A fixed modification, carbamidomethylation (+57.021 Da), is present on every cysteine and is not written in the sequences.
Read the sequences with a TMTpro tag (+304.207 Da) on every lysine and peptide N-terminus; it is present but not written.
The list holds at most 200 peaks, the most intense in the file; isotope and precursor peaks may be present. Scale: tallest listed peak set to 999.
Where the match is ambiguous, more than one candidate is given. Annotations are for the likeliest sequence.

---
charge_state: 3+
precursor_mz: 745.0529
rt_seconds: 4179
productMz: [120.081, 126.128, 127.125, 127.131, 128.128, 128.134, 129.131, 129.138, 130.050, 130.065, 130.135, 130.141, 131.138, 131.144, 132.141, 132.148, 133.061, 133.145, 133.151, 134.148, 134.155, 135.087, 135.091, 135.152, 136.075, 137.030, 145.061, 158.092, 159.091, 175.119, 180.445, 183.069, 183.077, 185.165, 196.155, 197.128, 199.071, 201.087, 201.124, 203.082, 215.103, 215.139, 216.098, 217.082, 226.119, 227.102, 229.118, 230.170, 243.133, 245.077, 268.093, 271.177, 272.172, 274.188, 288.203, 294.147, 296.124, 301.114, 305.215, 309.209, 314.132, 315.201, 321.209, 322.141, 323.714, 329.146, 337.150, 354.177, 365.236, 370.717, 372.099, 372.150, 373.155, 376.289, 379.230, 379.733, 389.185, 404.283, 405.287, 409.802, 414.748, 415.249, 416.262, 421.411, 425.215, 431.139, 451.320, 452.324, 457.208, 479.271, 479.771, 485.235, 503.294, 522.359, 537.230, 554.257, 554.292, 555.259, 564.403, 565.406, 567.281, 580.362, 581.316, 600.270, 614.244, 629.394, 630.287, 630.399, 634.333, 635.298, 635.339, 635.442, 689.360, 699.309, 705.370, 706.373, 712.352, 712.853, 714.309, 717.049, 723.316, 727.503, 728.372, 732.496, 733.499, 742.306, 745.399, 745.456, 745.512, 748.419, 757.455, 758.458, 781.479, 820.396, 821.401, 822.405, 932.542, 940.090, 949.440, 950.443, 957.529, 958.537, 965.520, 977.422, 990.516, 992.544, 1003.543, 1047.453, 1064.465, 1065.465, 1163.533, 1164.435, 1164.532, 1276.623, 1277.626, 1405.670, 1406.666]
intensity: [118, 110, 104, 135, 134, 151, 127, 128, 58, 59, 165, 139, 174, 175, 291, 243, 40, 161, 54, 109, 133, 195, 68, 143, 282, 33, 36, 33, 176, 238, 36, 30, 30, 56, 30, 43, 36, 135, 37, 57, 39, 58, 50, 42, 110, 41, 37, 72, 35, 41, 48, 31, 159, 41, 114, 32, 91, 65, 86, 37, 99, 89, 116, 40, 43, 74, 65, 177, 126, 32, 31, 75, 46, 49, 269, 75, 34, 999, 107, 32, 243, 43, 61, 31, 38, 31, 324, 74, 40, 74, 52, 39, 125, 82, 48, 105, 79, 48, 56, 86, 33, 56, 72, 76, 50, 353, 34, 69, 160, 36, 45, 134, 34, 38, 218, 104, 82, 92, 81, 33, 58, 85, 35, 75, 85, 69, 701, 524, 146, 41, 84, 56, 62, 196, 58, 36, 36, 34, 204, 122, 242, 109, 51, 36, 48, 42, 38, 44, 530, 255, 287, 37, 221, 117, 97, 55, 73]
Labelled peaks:
y1 +R	175.12
y2 +I	288.20
y3 +Q	416.26
y4 +S	503.29
y5 +M	634.33
y6 +A	705.37
y7 +D	820.40
y8 +E	949.44
y9 +D	1064.47
y10 +V	1163.53
y11 +L	1276.62
y12 +E	1405.67
b1 +V	404.28
b3 +PQ	629.39
b4 +Q	757.46
b6 +AE	957.53
y1-NH3	158.09
y2-NH3	271.18
a1	376.29
internal QAE	329.15
internal PQQ	354.18
internal PQQA	425.22
internal DEDA	431.14
internal PQQAE	554.26
tag ion	305.22
reporter	126.13
reporter	127.13
reporter	127.13
reporter	128.13
reporter	128.13
reporter	129.13
reporter	129.14
reporter	130.14
reporter	130.14
reporter	131.14
reporter	131.14
reporter	132.14
reporter	132.15
reporter	133.15
reporter	133.15
reporter	134.15
reporter	134.16
reporter	135.15
b1 isotope	405.29
internal PQQAE isotope	555.26
b3 isotope	630.40
y5 isotope	635.34
y6 isotope	706.37
b4 isotope	758.46
y7 isotope	821.40
y7 2nd isotope	822.41
y8 isotope	950.44
b6 isotope	958.54
y9 isotope	1065.47
y10 isotope	1164.53
y11 isotope	1277.63
y12 isotope	1406.67
Peptide candidates:
* VPQQAELVDEDAMSQIR - 0.99
Modifications: only the fixed ones | Bonds covered: 15 of 16 | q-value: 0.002 | Source protein: Katanin p80 WD40 repeat-containing subunit B1 (Katnb1, Q8BG40) | Residues: 479-495 | Taxon: Mus musculus

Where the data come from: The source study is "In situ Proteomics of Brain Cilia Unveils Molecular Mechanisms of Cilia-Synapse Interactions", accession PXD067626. The biological source of the sample is Mus musculus. Conditions of this sample: extract: streptavidin-enriched biotinylated proteins; fraction: fraction 3. Proteolysis: trypsin. Fragmented using HCD.